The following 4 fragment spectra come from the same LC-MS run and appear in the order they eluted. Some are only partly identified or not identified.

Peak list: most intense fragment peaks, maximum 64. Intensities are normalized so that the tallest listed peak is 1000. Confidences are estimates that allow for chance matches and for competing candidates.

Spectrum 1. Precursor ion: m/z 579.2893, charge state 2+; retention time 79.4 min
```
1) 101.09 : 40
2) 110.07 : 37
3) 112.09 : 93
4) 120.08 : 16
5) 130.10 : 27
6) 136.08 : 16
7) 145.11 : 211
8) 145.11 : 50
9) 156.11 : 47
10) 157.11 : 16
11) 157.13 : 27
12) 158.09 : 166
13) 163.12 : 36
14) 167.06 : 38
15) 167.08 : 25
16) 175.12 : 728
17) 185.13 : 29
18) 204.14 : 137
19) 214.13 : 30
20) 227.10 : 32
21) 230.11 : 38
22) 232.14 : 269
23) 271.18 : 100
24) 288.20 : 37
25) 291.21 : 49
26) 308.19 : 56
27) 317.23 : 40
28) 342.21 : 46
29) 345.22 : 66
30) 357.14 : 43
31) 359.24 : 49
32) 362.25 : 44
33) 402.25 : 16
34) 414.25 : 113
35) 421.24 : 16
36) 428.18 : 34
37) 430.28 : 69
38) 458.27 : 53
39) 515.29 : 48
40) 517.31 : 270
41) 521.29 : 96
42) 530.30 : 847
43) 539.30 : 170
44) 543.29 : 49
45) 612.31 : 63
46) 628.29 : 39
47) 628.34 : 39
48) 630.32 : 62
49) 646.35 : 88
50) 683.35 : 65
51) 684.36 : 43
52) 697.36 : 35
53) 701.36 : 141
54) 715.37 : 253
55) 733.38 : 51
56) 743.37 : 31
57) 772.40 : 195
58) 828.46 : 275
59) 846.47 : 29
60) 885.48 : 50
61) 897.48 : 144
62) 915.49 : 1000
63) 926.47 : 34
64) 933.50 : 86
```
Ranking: {"[iTRAQ4plex]-SLS[Phospho]ESAALR": "near certain, 99%"}
Elemental formula: C42[13C]3H81N13[15N]O19P; Calculated monoisotopic mass: 1156.5611 Da; Mass error: +2.5 ppm; Species: Mus musculus; Measured neutral mass: 1156.564 Da
Annotated peaks:
```
1) 101.09 : 40 <unassigned>
2) 110.07 : 37 <unassigned>
3) 112.09 : 93 <imm. R-NH3>
4) 120.08 : 16 <unassigned>
5) 130.10 : 27 <unassigned>
6) 136.08 : 16 <unassigned>
7) 145.11 : 211 <tag ion>
8) 145.11 : 50 <unassigned>
9) 156.11 : 47 <unassigned>
10) 157.11 : 16 <y1-H2O>
11) 157.13 : 27 <internal AL-CO>
12) 158.09 : 166 <y1-NH3>
13) 163.12 : 36 <unassigned>
14) 167.06 : 38 <unassigned>
15) 167.08 : 25 <unassigned>
16) 175.12 : 728 <y1>
17) 185.13 : 29 <internal AL>
18) 204.14 : 137 <a1>
19) 214.13 : 30 <unassigned>
20) 227.10 : 32 <unassigned>
21) 230.11 : 38 <internal SAA>
22) 232.14 : 269 <b1>
23) 271.18 : 100 <y2-NH3>
24) 288.20 : 37 <y2>
25) 291.21 : 49 <unassigned>
26) 308.19 : 56 <unassigned>
27) 317.23 : 40 <a2>
28) 342.21 : 46 <y3-NH3>
29) 345.22 : 66 <b2>
30) 357.14 : 43 <unassigned>
31) 359.24 : 49 <y3>
32) 362.25 : 44 <unassigned>
33) 402.25 : 16 <unassigned>
34) 414.25 : 113 <b3-H3PO4>
35) 421.24 : 16 <unassigned>
36) 428.18 : 34 <unassigned>
37) 430.28 : 69 <y4>
38) 458.27 : 53 <unassigned>
39) 515.29 : 48 <unassigned>
40) 517.31 : 270 <y5>
41) 521.29 : 96 <unassigned>
42) 530.30 : 847 <parent-H3PO4^2>
43) 539.30 : 170 <unassigned>
44) 543.29 : 49 <b4-H3PO4>
45) 612.31 : 63 <unassigned>
46) 628.29 : 39 <unassigned>
47) 628.34 : 39 <y6-H2O>
48) 630.32 : 62 <b5-H3PO4>
49) 646.35 : 88 <y6>
50) 683.35 : 65 <unassigned>
51) 684.36 : 43 <unassigned>
52) 697.36 : 35 <unassigned>
53) 701.36 : 141 <b6-H3PO4>
54) 715.37 : 253 <y7-H3PO4>
55) 733.38 : 51 <unassigned>
56) 743.37 : 31 <unassigned>
57) 772.40 : 195 <b7-H3PO4>
58) 828.46 : 275 <y8-H3PO4>
59) 846.47 : 29 <unassigned>
60) 885.48 : 50 <b8-H3PO4>
61) 897.48 : 144 <unassigned>
62) 915.49 : 1000 <unassigned>
63) 926.47 : 34 <unassigned>
64) 933.50 : 86 <unassigned>
```

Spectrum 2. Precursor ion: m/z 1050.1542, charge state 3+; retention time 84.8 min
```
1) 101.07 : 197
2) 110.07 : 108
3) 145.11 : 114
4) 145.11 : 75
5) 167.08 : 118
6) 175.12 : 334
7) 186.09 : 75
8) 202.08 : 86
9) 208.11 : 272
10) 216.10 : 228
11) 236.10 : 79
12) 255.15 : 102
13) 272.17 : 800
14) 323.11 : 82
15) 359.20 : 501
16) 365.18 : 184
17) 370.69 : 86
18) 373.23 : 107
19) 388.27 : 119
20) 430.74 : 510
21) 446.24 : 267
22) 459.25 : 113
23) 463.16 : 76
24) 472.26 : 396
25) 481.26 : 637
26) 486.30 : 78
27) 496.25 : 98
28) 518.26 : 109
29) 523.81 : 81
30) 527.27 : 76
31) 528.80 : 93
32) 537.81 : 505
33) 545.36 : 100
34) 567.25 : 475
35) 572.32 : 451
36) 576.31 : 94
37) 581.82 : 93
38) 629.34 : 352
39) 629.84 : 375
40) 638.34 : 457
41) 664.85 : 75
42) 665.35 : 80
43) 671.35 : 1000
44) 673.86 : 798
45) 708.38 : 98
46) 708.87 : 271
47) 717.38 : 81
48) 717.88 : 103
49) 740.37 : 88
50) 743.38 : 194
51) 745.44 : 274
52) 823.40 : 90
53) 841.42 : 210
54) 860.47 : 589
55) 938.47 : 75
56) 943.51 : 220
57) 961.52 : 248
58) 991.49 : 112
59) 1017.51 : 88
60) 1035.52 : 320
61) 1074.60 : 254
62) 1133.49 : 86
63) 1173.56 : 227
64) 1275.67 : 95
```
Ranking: {"[iTRAQ4plex]-K[iTRAQ4plex]QAEDTISNASSQLSS[Phospho]PPTS[Phospho]PQSSPR": "likely, 75%", "[iTRAQ4plex]-K[iTRAQ4plex]QAEDTISNASSQLS[Phospho]SPPTS[Phospho]PQSSPR": "long shot, 10%"}
The peaks do not settle the modification site.
Species: Mus musculus; Measured neutral mass: 3147.441 Da
Annotated peaks, assuming the first:
```
1) 101.07 : 197 <imm. Q>
2) 110.07 : 108 <unassigned>
3) 145.11 : 114 <tag ion>
4) 145.11 : 75 <unassigned>
5) 167.08 : 118 <unassigned>
6) 175.12 : 334 <y1>
7) 186.09 : 75 <internal NA>
8) 202.08 : 86 <internal SN>
9) 208.11 : 272 <unassigned>
10) 216.10 : 228 <internal SQ>
11) 236.10 : 79 <unassigned>
12) 255.15 : 102 <y2-NH3>
13) 272.17 : 800 <y2>
14) 323.11 : 82 <unassigned>
15) 359.20 : 501 <y3>
16) 365.18 : 184 <unassigned>
17) 370.69 : 86 <y7-H3PO4^2>
18) 373.23 : 107 <b4^2>
19) 388.27 : 119 <unassigned>
20) 430.74 : 510 <b5^2>
21) 446.24 : 267 <y4>
22) 459.25 : 113 <unassigned>
23) 463.16 : 76 <internal S[Phospho]PPT>
24) 472.26 : 396 <b6-H2O^2>
25) 481.26 : 637 <b6^2>
26) 486.30 : 78 <unassigned>
27) 496.25 : 98 <unassigned>
28) 518.26 : 109 <y10-H3PO4^2>
29) 523.81 : 81 <unassigned>
30) 527.27 : 76 <unassigned>
31) 528.80 : 93 <b7-H2O^2>
32) 537.81 : 505 <b7^2>
33) 545.36 : 100 <b2>
34) 567.25 : 475 <y10^2>
35) 572.32 : 451 <b8-H2O^2>
36) 576.31 : 94 <unassigned>
37) 581.82 : 93 <unassigned>
38) 629.34 : 352 <b9-H2O^2>
39) 629.84 : 375 <b9-H2O^2 isotope>
40) 638.34 : 457 <b9^2>
41) 664.85 : 75 <b10-H2O^2>
42) 665.35 : 80 <b10-NH3^2>
43) 671.35 : 1000 <y6>
44) 673.86 : 798 <b10^2>
45) 708.38 : 98 <b11-H2O^2>
46) 708.87 : 271 <b11-NH3^2>
47) 717.38 : 81 <b11^2>
48) 717.88 : 103 <b11^2 isotope>
49) 740.37 : 88 <y7-H3PO4>
50) 743.38 : 194 <unassigned>
51) 745.44 : 274 <b4>
52) 823.40 : 90 <unassigned>
53) 841.42 : 210 <y8-H3PO4>
54) 860.47 : 589 <b5>
55) 938.47 : 75 <y9-H3PO4>
56) 943.51 : 220 <b6-H2O>
57) 961.52 : 248 <b6>
58) 991.49 : 112 <unassigned>
59) 1017.51 : 88 <unassigned>
60) 1035.52 : 320 <y10-H3PO4>
61) 1074.60 : 254 <b7>
62) 1133.49 : 86 <y10>
63) 1173.56 : 227 <unassigned>
64) 1275.67 : 95 <b9>
```

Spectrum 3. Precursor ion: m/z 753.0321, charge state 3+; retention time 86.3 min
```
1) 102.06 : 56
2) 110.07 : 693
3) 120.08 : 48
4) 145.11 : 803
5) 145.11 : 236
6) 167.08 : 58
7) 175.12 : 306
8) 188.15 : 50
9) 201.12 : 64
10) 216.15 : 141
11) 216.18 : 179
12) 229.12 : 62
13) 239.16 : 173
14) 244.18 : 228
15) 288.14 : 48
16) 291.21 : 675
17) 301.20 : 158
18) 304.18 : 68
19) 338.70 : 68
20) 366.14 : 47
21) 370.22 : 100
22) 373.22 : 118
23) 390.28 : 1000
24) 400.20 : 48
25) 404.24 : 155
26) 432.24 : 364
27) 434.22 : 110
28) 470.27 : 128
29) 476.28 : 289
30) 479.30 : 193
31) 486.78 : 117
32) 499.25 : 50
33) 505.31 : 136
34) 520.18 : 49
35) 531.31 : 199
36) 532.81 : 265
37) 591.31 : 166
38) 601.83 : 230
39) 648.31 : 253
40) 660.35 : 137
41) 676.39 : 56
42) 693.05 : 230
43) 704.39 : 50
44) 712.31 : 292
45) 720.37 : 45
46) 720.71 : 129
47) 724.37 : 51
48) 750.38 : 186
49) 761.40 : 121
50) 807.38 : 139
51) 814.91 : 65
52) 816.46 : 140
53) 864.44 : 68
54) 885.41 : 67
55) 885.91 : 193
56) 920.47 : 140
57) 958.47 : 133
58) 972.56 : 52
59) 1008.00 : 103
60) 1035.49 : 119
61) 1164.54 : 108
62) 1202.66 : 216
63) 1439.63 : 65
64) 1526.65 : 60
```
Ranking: {"[iTRAQ4plex]-VGMVETNS[Phospho]QDRPVDDVK[iTRAQ4plex]": "very likely, 95%"}
Elemental formula: C85[13C]6H154N25[15N]2O35PS; Calculated monoisotopic mass: 2256.0701 Da; Mass error: +1.9 ppm; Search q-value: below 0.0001; Species: Mus musculus; Measured neutral mass: 2256.074 Da
Annotated peaks:
```
1) 102.06 : 56 <imm. E>
2) 110.07 : 693 <unassigned>
3) 120.08 : 48 <unassigned>
4) 145.11 : 803 <tag ion>
5) 145.11 : 236 <unassigned>
6) 167.08 : 58 <unassigned>
7) 175.12 : 306 <unassigned>
8) 188.15 : 50 <unassigned>
9) 201.12 : 64 <internal VE-CO>
10) 216.15 : 141 <unassigned>
11) 216.18 : 179 <a1>
12) 229.12 : 62 <internal VE>
13) 239.16 : 173 <unassigned>
14) 244.18 : 228 <b1>
15) 288.14 : 48 <internal GMV>
16) 291.21 : 675 <y1>
17) 301.20 : 158 <b2>
18) 304.18 : 68 <unassigned>
19) 338.70 : 68 <unassigned>
20) 366.14 : 47 <unassigned>
21) 370.22 : 100 <unassigned>
22) 373.22 : 118 <unassigned>
23) 390.28 : 1000 <y2>
24) 400.20 : 48 <internal QDR>
25) 404.24 : 155 <a3>
26) 432.24 : 364 <b3>
27) 434.22 : 110 <unassigned>
28) 470.27 : 128 <unassigned>
29) 476.28 : 289 <unassigned>
30) 479.30 : 193 <unassigned>
31) 486.78 : 117 <y7^2>
32) 499.25 : 50 <unassigned>
33) 505.31 : 136 <y3>
34) 520.18 : 49 <unassigned>
35) 531.31 : 199 <b4>
36) 532.81 : 265 <unassigned>
37) 591.31 : 166 <unassigned>
38) 601.83 : 230 <unassigned>
39) 648.31 : 253 <unassigned>
40) 660.35 : 137 <b5>
41) 676.39 : 56 <unassigned>
42) 693.05 : 230 <unassigned>
43) 704.39 : 50 <unassigned>
44) 712.31 : 292 <b11-H2O^2>
45) 720.37 : 45 <parent-H3PO4^3>
46) 720.71 : 129 <unassigned>
47) 724.37 : 51 <unassigned>
48) 750.38 : 186 <y12-H3PO4^2>
49) 761.40 : 121 <b6>
50) 807.38 : 139 <unassigned>
51) 814.91 : 65 <y13-H3PO4^2>
52) 816.46 : 140 <y6>
53) 864.44 : 68 <y14-H3PO4^2>
54) 885.41 : 67 <b15-H3PO4^2>
55) 885.91 : 193 <unassigned>
56) 920.47 : 140 <unassigned>
57) 958.47 : 133 <y16-H3PO4^2>
58) 972.56 : 52 <y7>
59) 1008.00 : 103 <unassigned>
60) 1035.49 : 119 <unassigned>
61) 1164.54 : 108 <unassigned>
62) 1202.66 : 216 <unassigned>
63) 1439.63 : 65 <unassigned>
64) 1526.65 : 60 <unassigned>
```

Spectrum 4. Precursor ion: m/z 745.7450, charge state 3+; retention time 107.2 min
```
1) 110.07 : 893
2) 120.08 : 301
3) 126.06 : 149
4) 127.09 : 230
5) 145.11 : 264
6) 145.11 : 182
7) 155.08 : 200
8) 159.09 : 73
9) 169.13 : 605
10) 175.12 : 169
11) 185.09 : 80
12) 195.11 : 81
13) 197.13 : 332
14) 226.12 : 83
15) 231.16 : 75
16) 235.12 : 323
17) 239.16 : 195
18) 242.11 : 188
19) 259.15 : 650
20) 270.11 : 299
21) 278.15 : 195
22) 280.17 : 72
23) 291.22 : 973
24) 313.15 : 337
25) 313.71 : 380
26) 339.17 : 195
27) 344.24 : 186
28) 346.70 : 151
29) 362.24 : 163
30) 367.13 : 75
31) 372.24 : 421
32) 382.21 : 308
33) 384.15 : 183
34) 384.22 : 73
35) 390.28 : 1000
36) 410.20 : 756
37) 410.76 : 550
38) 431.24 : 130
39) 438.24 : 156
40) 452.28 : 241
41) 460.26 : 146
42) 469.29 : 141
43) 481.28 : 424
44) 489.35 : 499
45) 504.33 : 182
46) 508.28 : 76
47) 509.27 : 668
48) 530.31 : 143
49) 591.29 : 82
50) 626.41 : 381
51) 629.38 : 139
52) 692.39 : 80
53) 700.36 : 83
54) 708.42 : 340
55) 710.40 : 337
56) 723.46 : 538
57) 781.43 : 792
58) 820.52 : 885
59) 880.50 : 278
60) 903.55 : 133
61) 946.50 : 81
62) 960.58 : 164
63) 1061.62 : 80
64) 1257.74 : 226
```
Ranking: {"[iTRAQ4plex]-NLPPSGAVPVTGT[Phospho]PPHVVK[iTRAQ4plex]": "near certain, 99%"}
Elemental formula: C93[13C]6H164N25[15N]2O29P; Calculated monoisotopic mass: 2234.2068 Da; Mass error: +2.9 ppm; Species: Mus musculus; Measured neutral mass: 2234.213 Da
Annotated peaks:
```
1) 110.07 : 893 <imm. H>
2) 120.08 : 301 <unassigned>
3) 126.06 : 149 <unassigned>
4) 127.09 : 230 <unassigned>
5) 145.11 : 264 <tag ion>
6) 145.11 : 182 <unassigned>
7) 155.08 : 200 <unassigned>
8) 159.09 : 73 <unassigned>
9) 169.13 : 605 <internal VP-CO>
10) 175.12 : 169 <unassigned>
11) 185.09 : 80 <internal PS>
12) 195.11 : 81 <internal PP>
13) 197.13 : 332 <internal VP>
14) 226.12 : 83 <unassigned>
15) 231.16 : 75 <a1>
16) 235.12 : 323 <internal PH>
17) 239.16 : 195 <unassigned>
18) 242.11 : 188 <internal PSG>
19) 259.15 : 650 <b1>
20) 270.11 : 299 <unassigned>
21) 278.15 : 195 <unassigned>
22) 280.17 : 72 <unassigned>
23) 291.22 : 973 <y1>
24) 313.15 : 337 <internal PSGA>
25) 313.71 : 380 <y4^2>
26) 339.17 : 195 <internal PPSG>
27) 344.24 : 186 <a2>
28) 346.70 : 151 <unassigned>
29) 362.24 : 163 <y5^2>
30) 367.13 : 75 <unassigned>
31) 372.24 : 421 <b2>
32) 382.21 : 308 <unassigned>
33) 384.15 : 183 <unassigned>
34) 384.22 : 73 <unassigned>
35) 390.28 : 1000 <y2>
36) 410.20 : 756 <internal PPSGA>
37) 410.76 : 550 <y6^2>
38) 431.24 : 130 <internal PPHV>
39) 438.24 : 156 <unassigned>
40) 452.28 : 241 <y7-H3PO4^2>
41) 460.26 : 146 <unassigned>
42) 469.29 : 141 <b3>
43) 481.28 : 424 <unassigned>
44) 489.35 : 499 <y3>
45) 504.33 : 182 <unassigned>
46) 508.28 : 76 <unassigned>
47) 509.27 : 668 <internal PPSGAV>
48) 530.31 : 143 <internal PPHVV>
49) 591.29 : 82 <unassigned>
50) 626.41 : 381 <y4>
51) 629.38 : 139 <y11-H3PO4^2>
52) 692.39 : 80 <b6-H2O>
53) 700.36 : 83 <unassigned>
54) 708.42 : 340 <unassigned>
55) 710.40 : 337 <b6>
56) 723.46 : 538 <y5>
57) 781.43 : 792 <b7>
58) 820.52 : 885 <y6>
59) 880.50 : 278 <b8>
60) 903.55 : 133 <y7-H3PO4>
61) 946.50 : 81 <unassigned>
62) 960.58 : 164 <y8-H3PO4>
63) 1061.62 : 80 <y9-H3PO4>
64) 1257.74 : 226 <y11-H3PO4>
```

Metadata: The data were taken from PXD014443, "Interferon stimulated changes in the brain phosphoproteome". The material is from Mus musculus. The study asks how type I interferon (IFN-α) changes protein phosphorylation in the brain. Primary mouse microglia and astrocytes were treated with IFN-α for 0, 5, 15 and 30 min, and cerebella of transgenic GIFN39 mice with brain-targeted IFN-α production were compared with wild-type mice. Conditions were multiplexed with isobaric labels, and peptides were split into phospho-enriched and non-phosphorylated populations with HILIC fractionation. The sample: material: primary astrocytes; extract: singly phosphorylated peptides; fraction: 2. Digest: trypsin. The instrument in this experiment was Q Exactive.